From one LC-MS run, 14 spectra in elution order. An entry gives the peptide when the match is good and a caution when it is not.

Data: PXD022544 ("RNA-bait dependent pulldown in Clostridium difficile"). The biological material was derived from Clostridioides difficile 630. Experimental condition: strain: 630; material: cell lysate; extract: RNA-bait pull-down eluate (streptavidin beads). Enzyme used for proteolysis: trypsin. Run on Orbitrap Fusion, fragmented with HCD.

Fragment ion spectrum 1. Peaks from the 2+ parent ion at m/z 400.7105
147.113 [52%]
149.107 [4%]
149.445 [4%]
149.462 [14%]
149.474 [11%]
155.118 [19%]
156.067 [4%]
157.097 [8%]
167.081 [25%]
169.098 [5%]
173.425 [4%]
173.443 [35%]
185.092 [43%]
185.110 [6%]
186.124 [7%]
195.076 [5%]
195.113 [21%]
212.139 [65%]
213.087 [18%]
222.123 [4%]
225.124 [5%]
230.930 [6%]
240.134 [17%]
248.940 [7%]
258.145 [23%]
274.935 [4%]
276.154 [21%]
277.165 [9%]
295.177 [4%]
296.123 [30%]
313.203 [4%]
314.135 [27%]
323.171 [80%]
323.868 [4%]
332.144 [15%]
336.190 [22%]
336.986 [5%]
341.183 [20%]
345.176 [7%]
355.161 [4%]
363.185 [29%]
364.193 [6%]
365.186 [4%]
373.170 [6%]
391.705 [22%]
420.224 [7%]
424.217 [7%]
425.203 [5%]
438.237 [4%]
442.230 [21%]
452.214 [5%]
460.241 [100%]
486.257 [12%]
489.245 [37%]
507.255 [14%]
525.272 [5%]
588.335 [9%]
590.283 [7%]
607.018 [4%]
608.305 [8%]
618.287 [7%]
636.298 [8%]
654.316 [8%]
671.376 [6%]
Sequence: no reliable match

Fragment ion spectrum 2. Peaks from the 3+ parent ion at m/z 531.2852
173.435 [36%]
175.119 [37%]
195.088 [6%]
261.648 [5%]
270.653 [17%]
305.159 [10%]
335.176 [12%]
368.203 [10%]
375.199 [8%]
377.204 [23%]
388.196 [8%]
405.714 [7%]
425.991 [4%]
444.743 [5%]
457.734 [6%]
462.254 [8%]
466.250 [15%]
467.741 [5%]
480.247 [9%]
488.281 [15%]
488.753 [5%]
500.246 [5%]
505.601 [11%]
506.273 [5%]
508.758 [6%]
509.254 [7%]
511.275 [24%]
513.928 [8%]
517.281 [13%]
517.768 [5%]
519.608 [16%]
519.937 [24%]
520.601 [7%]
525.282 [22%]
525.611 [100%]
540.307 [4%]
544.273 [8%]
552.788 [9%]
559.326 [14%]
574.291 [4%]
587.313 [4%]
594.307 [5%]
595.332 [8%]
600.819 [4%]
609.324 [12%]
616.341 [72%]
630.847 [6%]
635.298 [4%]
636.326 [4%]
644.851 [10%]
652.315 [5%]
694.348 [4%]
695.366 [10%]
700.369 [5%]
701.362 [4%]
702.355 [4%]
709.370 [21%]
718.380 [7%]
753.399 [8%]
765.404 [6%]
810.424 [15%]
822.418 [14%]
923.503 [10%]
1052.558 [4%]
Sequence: GP(+15.99)GRREIGHGALAER
Posterior probability: 0.60
Assigned peaks:
ion	m/z
y1	175.119
int. GH	195.088
b5-H2O++	261.648
b5++	270.653
b6++	335.176
y7-H2O++	368.203
y3	375.199
y7++	377.204
y8++	405.714
y9++	462.254
b9-NH3++	480.247
y4	488.281
b9++	488.753
b10-NH3++	508.758
y10-H2O++	517.768
prec-H2O+++	525.282
prec-NH3+++	525.611
b5	540.307
b11-NH3++	544.273
b11++	552.788
y5	559.326
b12-NH3++	600.819
b12++	609.324
y6	616.341
b13-NH3++	636.326
b13++	644.851
b6-NH3	652.315
b14-H2O++	700.369
b14++	709.370
y7	753.399
b7-NH3	765.404
y8	810.424
b8-NH3	822.418
y9	923.503
y10	1052.558

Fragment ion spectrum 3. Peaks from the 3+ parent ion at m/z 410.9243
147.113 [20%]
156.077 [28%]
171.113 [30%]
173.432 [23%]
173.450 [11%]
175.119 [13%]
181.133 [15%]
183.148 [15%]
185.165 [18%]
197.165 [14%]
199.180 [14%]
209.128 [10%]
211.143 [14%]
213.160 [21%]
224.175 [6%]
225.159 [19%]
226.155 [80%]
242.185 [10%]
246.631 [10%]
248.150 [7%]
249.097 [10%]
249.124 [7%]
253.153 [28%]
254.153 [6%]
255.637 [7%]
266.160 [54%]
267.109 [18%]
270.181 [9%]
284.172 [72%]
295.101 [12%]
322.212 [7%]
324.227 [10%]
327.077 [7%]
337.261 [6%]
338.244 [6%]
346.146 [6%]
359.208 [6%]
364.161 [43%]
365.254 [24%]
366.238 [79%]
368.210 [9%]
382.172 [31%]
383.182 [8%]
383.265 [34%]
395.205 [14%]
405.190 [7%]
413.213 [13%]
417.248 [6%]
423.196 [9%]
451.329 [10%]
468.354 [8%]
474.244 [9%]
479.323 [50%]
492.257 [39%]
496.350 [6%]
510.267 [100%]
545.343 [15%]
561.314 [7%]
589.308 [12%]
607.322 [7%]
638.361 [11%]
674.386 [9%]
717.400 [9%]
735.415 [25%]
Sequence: (+42.01)-KVLLPKPEHK
Posterior probability: 0.90
Chemical formula: C58H99N15O14
Precursor error: +1.2 ppm
Bond coverage: 9 of 9
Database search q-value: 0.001
Protein match: Polyribonucleotide nucleotidyltransferase (pnp, Q18BI4)
Assigned peaks:
ion	m/z
y1	147.113
b1	171.113
int. LP-CO	183.148
int. VL-CO	185.165
int. LP	211.143
int. VL	213.160
int. PK	226.155
a2	242.185
y4-H2O++	246.631
int. EH-H2O	249.097
b2-NH3	253.153
y4++	255.637
y2-H2O	266.160
int. EH	267.109
b2	270.181
y2	284.172
int. LLP	324.227
y6-H2O++	359.208
int. PEH	364.161
b3-H2O	365.254
b3-NH3	366.238
y6++	368.210
b3	383.265
y3-H2O	395.205
y3	413.213
a4	468.354
b4-NH3	479.323
y4-H2O	492.257
b4	496.350
y4	510.267
int. PKPEH	589.308
y5	638.361
y6-H2O	717.400
y6	735.415

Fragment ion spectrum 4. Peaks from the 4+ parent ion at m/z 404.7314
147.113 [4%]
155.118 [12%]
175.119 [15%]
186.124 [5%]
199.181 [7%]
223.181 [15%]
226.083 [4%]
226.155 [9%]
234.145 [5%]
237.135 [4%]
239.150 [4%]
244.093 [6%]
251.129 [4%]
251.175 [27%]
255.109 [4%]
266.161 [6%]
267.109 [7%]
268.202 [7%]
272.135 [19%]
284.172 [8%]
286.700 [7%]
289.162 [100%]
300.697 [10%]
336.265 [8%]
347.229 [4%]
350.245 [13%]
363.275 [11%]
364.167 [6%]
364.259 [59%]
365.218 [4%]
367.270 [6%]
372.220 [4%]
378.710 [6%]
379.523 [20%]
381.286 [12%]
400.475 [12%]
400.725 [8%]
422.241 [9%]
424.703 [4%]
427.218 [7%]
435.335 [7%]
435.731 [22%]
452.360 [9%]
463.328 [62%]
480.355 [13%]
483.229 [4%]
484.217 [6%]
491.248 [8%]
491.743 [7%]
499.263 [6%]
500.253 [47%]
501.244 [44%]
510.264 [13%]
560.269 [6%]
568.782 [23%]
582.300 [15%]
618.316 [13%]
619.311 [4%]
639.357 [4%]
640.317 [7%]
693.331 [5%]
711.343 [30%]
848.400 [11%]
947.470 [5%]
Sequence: (+26.02)-KLIVHENVRPDNR
Posterior probability: 0.90
Precursor error: +0.7 ppm
Bond coverage: 10 of 12
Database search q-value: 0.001
Protein match: Polyribonucleotide nucleotidyltransferase (pnp, Q18BI4)
Assigned peaks:
ion	m/z
b1	155.118
y1	175.119
int. EN-H2O	226.083
int. VH	237.135
int. EN	244.093
b2-NH3	251.175
int. HE	267.109
b2	268.202
y2-NH3	272.135
y2	289.162
b5-NH3++	300.697
b3-H2O	363.275
b3-NH3	364.259
b6-NH3++	365.218
y6++	378.710
y9+++	379.523
b3	381.286
prec-NH3++++	400.475
prec-NH3++++ isotope	400.725
b7-NH3++	422.241
y7-NH3++	427.218
y7++	435.731
a4	452.360
b4-NH3	463.328
b4	480.355
y4-H2O	483.229
y4-NH3	484.217
y8-H2O++	491.248
y8-NH3++	491.743
int. ENVR	499.263
y8++	500.253
y4	501.244
y9-NH3++	560.269
y9++	568.782
y10++	618.316
y5-NH3	640.317

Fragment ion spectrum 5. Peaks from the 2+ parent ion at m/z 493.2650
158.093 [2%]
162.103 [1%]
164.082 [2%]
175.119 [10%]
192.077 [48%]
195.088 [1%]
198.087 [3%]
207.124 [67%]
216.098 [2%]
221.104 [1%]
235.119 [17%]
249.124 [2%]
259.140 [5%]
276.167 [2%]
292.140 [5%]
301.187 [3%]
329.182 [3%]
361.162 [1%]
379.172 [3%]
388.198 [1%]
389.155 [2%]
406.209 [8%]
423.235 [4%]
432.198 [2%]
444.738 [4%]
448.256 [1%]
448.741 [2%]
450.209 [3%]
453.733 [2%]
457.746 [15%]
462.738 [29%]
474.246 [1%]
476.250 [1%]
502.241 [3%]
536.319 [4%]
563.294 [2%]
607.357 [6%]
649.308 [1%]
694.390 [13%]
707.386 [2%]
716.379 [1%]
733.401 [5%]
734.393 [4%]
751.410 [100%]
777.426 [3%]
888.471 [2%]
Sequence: (+26.02)-AHGSAIFTR
Posterior probability: 0.85
Precursor error: +1.4 ppm
Bond coverage: 8 of 8
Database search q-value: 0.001
Protein match: Polyribonucleotide nucleotidyltransferase (pnp, Q18BI4)
Assigned peaks:
ion	m/z
y1-NH3	158.093
y1	175.119
int. HG	195.088
int. GSA-H2O	198.087
a2	207.124
int. GSA	216.098
b2	235.119
int. FT	249.124
y2-NH3	259.140
y2	276.167
b3	292.140
int. GSAI	329.182
b4-H2O	361.162
b4	379.172
b8++	406.209
y3	423.235
b5-H2O	432.198
y8++	444.738
b5	450.209
y4	536.319
b6	563.294
y5	607.357
y6	694.390
y7-H2O	733.401
y7	751.410
y8	888.471

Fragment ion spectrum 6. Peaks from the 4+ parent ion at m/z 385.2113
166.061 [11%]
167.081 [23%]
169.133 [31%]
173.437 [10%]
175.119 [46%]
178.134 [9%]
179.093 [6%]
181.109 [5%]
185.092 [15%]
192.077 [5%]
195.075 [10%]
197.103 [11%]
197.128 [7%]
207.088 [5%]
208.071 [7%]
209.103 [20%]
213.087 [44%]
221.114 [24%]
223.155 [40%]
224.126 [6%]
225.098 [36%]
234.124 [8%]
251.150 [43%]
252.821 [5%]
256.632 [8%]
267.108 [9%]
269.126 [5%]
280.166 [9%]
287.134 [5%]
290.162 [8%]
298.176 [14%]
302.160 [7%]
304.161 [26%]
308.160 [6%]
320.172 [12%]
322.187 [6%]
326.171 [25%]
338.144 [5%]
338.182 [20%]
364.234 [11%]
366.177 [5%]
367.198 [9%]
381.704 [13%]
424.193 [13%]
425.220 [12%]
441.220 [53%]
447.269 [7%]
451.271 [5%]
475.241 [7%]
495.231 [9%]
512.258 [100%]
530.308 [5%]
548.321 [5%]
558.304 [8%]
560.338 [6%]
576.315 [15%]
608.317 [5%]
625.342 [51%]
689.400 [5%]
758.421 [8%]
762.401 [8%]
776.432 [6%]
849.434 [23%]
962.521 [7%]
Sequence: (+26.02)-EGLLHISHIAHER
Posterior probability: 0.85
Precursor error: -0.0 ppm
Bond coverage: 11 of 12
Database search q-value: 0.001
Protein match: Polyribonucleotide nucleotidyltransferase (pnp, Q18BI4)
Assigned peaks:
ion	m/z
y1	175.119
int. AH-CO	181.109
a2	185.092
b2-H2O	195.075
int. SH-CO	197.103
int. SH-H2O	207.088
int. AH	209.103
b2	213.087
y3++	221.114
int. LH-CO	223.155
int. SH	225.098
int. LH	251.150
y4++	256.632
int. HE	267.108
y2-NH3	287.134
a3	298.176
y2	304.161
b3-H2O	308.160
int. HIS-H2O	320.172
int. HIA	322.187
b3	326.171
int. AHE	338.144
int. HIS	338.182
int. LLH	364.234
y9+++	367.198
y6++	381.704
y3-NH3	424.193
y7++	425.220
y3	441.220
int. HISH	475.241
y4-NH3	495.231
y4	512.258
a5	548.321
b5-H2O	558.304
b5	576.315
y5-NH3	608.317
y5	625.342
b6	689.400
b7-H2O	758.421
y6	762.401
b7	776.432
y7	849.434
y8	962.521

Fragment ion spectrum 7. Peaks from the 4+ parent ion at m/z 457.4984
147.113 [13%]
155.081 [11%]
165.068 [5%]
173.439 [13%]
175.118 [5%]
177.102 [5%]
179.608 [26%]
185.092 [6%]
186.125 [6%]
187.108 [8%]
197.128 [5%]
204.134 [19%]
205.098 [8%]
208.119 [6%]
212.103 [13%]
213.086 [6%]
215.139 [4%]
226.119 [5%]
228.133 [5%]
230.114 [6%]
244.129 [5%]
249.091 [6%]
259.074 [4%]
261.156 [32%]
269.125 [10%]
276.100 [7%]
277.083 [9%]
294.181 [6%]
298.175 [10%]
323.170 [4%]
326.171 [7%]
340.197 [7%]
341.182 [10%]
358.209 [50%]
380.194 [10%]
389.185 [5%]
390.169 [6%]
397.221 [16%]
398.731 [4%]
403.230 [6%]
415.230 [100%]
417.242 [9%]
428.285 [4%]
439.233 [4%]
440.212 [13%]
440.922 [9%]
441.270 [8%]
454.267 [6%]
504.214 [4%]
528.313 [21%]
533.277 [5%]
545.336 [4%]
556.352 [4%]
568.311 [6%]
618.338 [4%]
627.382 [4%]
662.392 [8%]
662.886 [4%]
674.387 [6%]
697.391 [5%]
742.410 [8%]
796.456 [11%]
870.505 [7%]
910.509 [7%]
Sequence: M(+15.99)QIN(+0.98)PDKIKDVIGPGGK
Posterior probability: 0.80
Could also be: M(+15.99)Q(+0.98)INPDKIKDVIGPGGK (confidence 0.15)
Protein match: Polyribonucleotide nucleotidyltransferase (pnp, Q18BI4)
Assigned peaks (top candidate):
ion	m/z
y1	147.113
int. GP	155.081
y4++	179.608
int. N(+0.98)P-CO	185.092
y2-H2O	186.125
y2-NH3	187.108
y2	204.134
y5++	208.119
b2-CH4SO	212.103
int. N(+0.98)P	213.086
y3-NH3	244.129
b2-NH3	259.074
y3	261.156
int. GPGG	269.125
b2	276.100
int. IN(+0.98)P	326.171
y4-H2O	340.197
y4-NH3	341.182
y4	358.209
b3	389.185
y5	415.230
b4-CH4SO	440.212
int. PDKI	454.267
b4	504.214
y6	528.313
y7	627.382
int. PDKIKD	697.391
y8	742.410
y9	870.505

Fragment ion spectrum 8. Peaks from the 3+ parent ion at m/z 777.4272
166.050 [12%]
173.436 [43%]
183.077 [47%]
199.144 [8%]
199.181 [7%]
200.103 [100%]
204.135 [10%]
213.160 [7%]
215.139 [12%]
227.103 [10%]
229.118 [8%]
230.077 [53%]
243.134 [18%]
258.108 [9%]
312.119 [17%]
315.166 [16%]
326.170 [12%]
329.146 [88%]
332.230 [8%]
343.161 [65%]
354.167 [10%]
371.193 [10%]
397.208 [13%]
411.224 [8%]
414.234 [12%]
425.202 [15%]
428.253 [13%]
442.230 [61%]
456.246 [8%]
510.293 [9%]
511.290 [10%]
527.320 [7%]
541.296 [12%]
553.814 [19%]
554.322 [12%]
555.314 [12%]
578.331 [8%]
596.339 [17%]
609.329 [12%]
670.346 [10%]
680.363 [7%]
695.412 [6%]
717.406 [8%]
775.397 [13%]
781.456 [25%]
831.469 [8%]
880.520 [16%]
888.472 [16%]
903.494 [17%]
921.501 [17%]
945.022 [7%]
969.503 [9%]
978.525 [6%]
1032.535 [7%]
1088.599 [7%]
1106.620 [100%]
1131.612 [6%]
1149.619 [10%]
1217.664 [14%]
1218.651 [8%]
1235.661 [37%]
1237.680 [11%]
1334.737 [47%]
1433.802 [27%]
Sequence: AQELIN(+0.98)NIVVEPEVGKTYKGK
Posterior probability: 0.60
Could also be: AQELINN(+0.98)IVVEPEVGKTYKGK (confidence 0.40)
Protein match: Polyribonucleotide nucleotidyltransferase (pnp, Q18BI4)
Assigned peaks (top candidate):
ion	m/z
b2-NH3	183.077
int. VV	199.144
b2	200.103
y2	204.135
int. IV	213.160
int. EL-CO	215.139
int. EP	227.103
int. IN(+0.98)	229.118
int. N(+0.98)N	230.077
int. EL	243.134
int. QE	258.108
b3-NH3	312.119
int. VEP	326.170
b3	329.146
y3	332.230
int. IN(+0.98)N	343.161
int. QEL	371.193
a4	414.234
b4-NH3	425.202
b4	442.230
int. LIN(+0.98)N	456.246
int. PEVGK	511.290
a5	527.320
y10++	553.814
b5	555.314
y5-H2O	578.331
y5	596.339
y11-H2O++	609.329
b6	670.346
y13++	717.406
y7	781.456
y8	880.520
y16++	888.472
y17++	945.022
b9-H2O	978.525
y10	1106.620
y11-H2O	1217.664
y11	1235.661
y12	1334.737
y13	1433.802

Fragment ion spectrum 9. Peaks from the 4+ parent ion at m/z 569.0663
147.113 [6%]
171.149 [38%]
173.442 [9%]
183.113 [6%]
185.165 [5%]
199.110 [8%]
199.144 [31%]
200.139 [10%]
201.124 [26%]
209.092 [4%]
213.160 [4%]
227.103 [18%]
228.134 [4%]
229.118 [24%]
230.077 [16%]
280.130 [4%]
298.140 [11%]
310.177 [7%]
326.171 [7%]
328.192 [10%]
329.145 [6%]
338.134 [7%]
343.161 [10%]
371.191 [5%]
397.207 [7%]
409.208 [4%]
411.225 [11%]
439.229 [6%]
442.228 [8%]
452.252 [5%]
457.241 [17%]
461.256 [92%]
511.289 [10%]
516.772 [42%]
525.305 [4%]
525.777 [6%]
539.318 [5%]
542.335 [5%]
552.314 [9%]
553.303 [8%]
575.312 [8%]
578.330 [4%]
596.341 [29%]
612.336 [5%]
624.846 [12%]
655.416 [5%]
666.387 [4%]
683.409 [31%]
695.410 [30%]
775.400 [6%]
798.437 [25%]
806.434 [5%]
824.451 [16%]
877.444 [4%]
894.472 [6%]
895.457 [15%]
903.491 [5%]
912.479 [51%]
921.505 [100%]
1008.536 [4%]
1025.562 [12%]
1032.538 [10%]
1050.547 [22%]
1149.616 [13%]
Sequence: KAQELIN(+0.98)NIVVEPEVGKTYK
Posterior probability: 0.95
Chemical formula: C102H169N25O33
Precursor error: +2.0 ppm
Bond coverage: 16 of 19
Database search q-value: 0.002
Protein match: Polyribonucleotide nucleotidyltransferase (pnp, Q18BI4)
Assigned peaks:
ion	m/z
y1	147.113
int. VV-CO	171.149
b2-NH3	183.113
int. IV-CO	185.165
int. EP-CO	199.110
int. VV	199.144
b2	200.139
int. IN(+0.98)-CO	201.124
int. EP-H2O	209.092
int. IV	213.160
int. EP	227.103
int. NI	228.134
int. IN(+0.98)	229.118
int. N(+0.98)N	230.077
y2	310.177
int. VEP	326.171
int. AQE	329.145
int. IN(+0.98)N	343.161
int. QEL	371.191
y3	411.225
b4-H2O	439.229
int. AQEL	442.228
y8-H2O++	452.252
b4	457.241
y8++	461.256
int. PEVGK	511.289
y9-H2O++	516.772
y9++	525.777
y4	539.318
b5-H2O	552.314
b5-NH3	553.303
y10++	575.312
y5-H2O	578.330
y5	596.341
int. PEVGKT	612.336
y11++	624.846
a6	655.416
b6-NH3	666.387
b6	683.409
y6	695.410
b7	798.437
y7-H2O	806.434
y7	824.451
b8-H2O	894.472
b8-NH3	895.457
y8-H2O	903.491
b8	912.479
y8	921.505
b9-NH3	1008.536
b9	1025.562
y9-H2O	1032.538
y9	1050.547
y10	1149.616

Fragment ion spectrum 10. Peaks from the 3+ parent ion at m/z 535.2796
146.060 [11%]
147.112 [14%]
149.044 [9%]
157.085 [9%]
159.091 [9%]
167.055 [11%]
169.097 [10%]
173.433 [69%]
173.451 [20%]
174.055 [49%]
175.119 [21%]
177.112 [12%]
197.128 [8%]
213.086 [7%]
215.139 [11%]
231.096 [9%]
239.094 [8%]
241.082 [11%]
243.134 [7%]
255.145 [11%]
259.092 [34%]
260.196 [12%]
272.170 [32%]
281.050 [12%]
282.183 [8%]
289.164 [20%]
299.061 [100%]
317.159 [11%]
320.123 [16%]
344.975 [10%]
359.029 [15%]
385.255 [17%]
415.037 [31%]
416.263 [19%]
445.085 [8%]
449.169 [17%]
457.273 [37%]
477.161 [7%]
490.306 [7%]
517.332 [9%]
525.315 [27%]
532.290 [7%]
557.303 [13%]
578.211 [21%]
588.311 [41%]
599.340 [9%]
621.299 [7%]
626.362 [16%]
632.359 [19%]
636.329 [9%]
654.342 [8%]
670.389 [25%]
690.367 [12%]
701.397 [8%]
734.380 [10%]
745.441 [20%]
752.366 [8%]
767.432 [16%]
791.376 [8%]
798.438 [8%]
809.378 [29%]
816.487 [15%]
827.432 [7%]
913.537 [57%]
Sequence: TW(+31.99)EEIPALDKELK
Posterior probability: 0.90
Chemical formula: C72H114N16O25
Precursor error: +1.8 ppm
Bond coverage: 10 of 12
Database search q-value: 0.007
Protein match: Maltose/maltodextrin-binding periplasmic protein (malE, P0AEX9)
Assigned peaks:
ion	m/z
y1	147.112
immonium W	159.091
y2	260.196
int. IPA	282.183
b2	320.123
b3	449.169
y8++	457.273
int. W(+31.99)EE	477.161
y4	517.332
b4	578.211
y5	632.359
int. PALDKE	654.342
y6	745.441
y7	816.487
y8	913.537

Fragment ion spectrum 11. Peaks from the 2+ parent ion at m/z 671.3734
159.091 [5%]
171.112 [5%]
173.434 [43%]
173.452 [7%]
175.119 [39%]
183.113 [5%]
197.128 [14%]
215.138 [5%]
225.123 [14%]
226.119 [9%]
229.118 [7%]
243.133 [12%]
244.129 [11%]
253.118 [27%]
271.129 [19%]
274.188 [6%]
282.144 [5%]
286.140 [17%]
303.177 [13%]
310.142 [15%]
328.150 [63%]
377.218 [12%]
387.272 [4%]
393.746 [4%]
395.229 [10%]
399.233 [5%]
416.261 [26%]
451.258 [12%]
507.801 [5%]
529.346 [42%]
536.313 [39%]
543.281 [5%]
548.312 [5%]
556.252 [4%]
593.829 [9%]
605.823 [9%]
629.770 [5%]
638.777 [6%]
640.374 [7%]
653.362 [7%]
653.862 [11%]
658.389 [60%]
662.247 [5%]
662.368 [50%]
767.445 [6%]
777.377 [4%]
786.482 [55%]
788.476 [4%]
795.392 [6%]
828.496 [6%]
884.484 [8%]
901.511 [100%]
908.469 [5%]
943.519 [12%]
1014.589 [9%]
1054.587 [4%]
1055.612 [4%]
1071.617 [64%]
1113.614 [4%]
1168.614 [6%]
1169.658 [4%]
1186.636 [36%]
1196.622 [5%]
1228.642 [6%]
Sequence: (+42.01)-IDGIDKEILQR
Posterior probability: 0.90
Chemical formula: C58H100N16O20
Precursor error: +1.7 ppm
Bond coverage: 10 of 10
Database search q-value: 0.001
Protein match: Polyribonucleotide nucleotidyltransferase (pnp, Q18BI4)
Assigned peaks:
ion	m/z
int. GI	171.112
y1	175.119
int. ID	229.118
a2	243.133
int. DK	244.129
b2-H2O	253.118
b2	271.129
int. DGI	286.140
y2	303.177
b3-H2O	310.142
b3	328.150
y6++	393.746
y3-NH3	399.233
y3	416.261
y7++	451.258
y8++	507.801
y4	529.346
y9++	536.313
y10++	593.829
y5-H2O	640.374
y5	658.389
prec-H2O++	662.368
y6	786.482
b7-H2O	795.392
y7-NH3	884.484
y7	901.511
b8-H2O	908.469
y8	1014.589
y9-NH3	1054.587
y9	1071.617
y10	1186.636

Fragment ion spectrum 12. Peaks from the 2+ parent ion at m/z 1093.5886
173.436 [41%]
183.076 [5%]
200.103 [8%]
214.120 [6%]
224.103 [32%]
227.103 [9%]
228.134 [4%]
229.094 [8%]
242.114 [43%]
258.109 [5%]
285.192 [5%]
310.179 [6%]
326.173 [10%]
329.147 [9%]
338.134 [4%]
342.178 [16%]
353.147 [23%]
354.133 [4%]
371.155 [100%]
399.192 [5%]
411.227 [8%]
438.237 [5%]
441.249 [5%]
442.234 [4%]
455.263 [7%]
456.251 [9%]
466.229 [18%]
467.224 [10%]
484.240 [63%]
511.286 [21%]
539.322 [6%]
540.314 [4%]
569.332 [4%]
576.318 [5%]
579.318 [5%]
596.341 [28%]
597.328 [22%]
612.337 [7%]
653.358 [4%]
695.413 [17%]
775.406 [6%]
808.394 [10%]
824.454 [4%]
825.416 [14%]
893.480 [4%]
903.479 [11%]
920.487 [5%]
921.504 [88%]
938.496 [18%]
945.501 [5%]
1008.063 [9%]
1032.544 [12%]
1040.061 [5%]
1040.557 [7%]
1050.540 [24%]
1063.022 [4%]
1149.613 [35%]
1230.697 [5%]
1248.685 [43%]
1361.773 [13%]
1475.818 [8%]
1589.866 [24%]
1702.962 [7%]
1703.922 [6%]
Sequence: (+42.01)-AQELINNIVVEPEVGKTYK
Posterior probability: 0.65
Assigned peaks:
ion	m/z
a2	214.120
b2-H2O	224.103
int. EP	227.103
int. IN	228.134
int. NN	229.094
b2	242.114
int. QE	258.109
int. VGK	285.192
y2	310.179
int. VEP	326.173
int. INN	342.178
b3-H2O	353.147
b3-NH3	354.133
b3	371.155
y3	411.227
int. NNIV	441.249
int. LINN	455.263
b4-H2O	466.229
b4	484.240
int. PEVGK	511.286
y4	539.322
a5	569.332
b5-H2O	579.318
y5	596.341
b5	597.328
int. PEVGKT	612.337
y6	695.413
b7-NH3	808.394
y7	824.454
b7	825.416
y8-H2O	903.479
b8-H2O	920.487
y8	921.504
b8	938.496
y9-H2O	1032.544
y9	1050.540
y10	1149.613
y11-H2O	1230.697
y11	1248.685
y12	1361.773
y13	1475.818
y14	1589.866
y15	1702.962

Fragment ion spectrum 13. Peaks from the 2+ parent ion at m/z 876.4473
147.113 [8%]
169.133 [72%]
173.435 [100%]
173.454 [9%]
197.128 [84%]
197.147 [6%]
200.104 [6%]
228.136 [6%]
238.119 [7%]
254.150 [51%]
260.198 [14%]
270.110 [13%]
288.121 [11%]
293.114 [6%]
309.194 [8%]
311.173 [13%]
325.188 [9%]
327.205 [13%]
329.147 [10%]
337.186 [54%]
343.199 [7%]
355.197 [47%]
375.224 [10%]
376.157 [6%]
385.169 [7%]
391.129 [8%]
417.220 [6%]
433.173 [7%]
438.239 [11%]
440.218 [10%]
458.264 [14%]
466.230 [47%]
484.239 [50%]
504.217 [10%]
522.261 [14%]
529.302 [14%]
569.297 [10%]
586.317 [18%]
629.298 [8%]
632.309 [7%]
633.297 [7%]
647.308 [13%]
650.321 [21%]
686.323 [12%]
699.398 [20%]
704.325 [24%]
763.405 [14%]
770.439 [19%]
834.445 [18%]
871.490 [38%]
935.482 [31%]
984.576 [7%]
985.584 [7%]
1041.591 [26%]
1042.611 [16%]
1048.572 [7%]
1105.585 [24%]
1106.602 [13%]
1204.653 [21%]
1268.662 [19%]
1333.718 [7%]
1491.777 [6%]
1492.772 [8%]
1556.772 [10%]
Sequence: (+26.02)-VAGTEYGITAIQM(+15.99)DIK
Posterior probability: 0.90
Precursor error: -0.6 ppm
Bond coverage: 14 of 15
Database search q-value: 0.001
Protein match: Polyribonucleotide nucleotidyltransferase (pnp, Q18BI4)
Assigned peaks:
ion	m/z
y1	147.113
a2	169.133
b2	197.128
b3	254.150
y2	260.198
int. GTE-H2O	270.110
int. GTE	288.121
int. EY	293.114
a4	327.205
b4-H2O	337.186
int. GITA	343.199
b4	355.197
y3	375.224
int. M(+15.99)DI	376.157
int. QM(+15.99)D	391.129
y4-CH4SO	458.264
b5-H2O	466.230
b5	484.239
int. IQM(+15.99)D	504.217
y4	522.261
y5-CH4SO	586.317
b6-H2O	629.298
y5-H2O	632.309
y5-NH3	633.297
b6	647.308
y5	650.321
b7-H2O	686.323
b7	704.325
y6	763.405
y7-CH4SO	770.439
y7	834.445
y8-CH4SO	871.490
y8	935.482
y9-CH4SO	984.576
y9-CH4SO isotope	985.584
y10-CH4SO	1041.591
y9	1048.572
y10	1105.585
y11-CH4SO	1204.653
y11	1268.662
y14-CH4SO	1491.777
y14-CH4SO isotope	1492.772

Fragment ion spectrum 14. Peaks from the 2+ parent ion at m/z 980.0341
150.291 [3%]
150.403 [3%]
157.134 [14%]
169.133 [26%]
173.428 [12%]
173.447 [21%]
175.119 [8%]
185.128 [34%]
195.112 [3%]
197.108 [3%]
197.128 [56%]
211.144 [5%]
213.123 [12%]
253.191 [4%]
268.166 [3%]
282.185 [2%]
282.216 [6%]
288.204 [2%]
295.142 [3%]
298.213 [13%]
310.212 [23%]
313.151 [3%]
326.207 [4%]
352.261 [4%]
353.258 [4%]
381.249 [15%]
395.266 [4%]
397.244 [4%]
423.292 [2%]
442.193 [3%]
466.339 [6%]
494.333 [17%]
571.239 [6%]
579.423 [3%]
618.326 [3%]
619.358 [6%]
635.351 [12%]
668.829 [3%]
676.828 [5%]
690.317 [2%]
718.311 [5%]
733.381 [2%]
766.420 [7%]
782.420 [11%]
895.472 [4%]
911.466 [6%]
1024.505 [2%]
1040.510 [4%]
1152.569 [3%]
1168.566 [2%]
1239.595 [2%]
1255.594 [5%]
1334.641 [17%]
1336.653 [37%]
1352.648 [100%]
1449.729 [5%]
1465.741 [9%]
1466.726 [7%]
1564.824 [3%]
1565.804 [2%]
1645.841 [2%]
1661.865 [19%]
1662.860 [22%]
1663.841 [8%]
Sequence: ALLPVIPSQEEFP(+15.99)YAIR
Posterior probability: 0.70
Assigned peaks:
ion	m/z
a2	157.134
int. PV-CO	169.133
y1	175.119
b2	185.128
int. PV	197.128
int. LP	211.144
y2	288.204
int. PSQ-H2O	295.142
b3	298.213
int. LPV	310.212
int. PSQ	313.151
b4	395.266
int. VIPS	397.244
int. PSQE	442.193
a5	466.339
b5	494.333
int. PSQEE	571.239
y5-NH3	618.326
y5	635.351
y11++	676.828
int. PSQEEF	718.311
y6	782.420
y7	911.466
y8	1040.510
y9	1168.566
y10	1255.594
y11-H2O	1334.641
y11	1352.648
y12	1465.741
y14	1661.865
y14 isotope	1662.860